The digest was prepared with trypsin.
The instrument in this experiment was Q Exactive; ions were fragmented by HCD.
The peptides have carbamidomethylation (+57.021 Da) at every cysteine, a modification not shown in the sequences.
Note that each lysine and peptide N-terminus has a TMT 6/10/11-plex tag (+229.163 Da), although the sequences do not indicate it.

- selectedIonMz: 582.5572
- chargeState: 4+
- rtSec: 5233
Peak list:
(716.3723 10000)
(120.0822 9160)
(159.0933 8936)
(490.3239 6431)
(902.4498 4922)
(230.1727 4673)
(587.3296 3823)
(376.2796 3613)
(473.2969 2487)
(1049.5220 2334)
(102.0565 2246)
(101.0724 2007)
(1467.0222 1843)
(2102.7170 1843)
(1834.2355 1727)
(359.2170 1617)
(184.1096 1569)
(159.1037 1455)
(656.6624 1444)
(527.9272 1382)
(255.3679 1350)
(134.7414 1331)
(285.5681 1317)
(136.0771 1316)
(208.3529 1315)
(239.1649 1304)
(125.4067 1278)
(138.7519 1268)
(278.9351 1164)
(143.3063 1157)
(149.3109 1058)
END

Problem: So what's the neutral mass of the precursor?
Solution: That works out to 2326.200 Da: (m/z − 1.00728) × 4.

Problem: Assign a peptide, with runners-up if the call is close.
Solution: EVEEWFTTQSEELNK - very strong, 99%

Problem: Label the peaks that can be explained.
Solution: Q immonium 101.07; E immonium 102.06; F immonium 120.08; W immonium 159.09; tag ion 230.17; b1+ 359.22; y1+ 376.28; y2-NH3+ 473.30; y2+ 490.32; b3+ 587.33; b4+ 716.37; b5+ 902.45; b6+ 1049.52

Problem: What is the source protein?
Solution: Keratin, type I cuticular Ha4 (Krt34, Q9D646, Mus musculus), residues 242 to 256.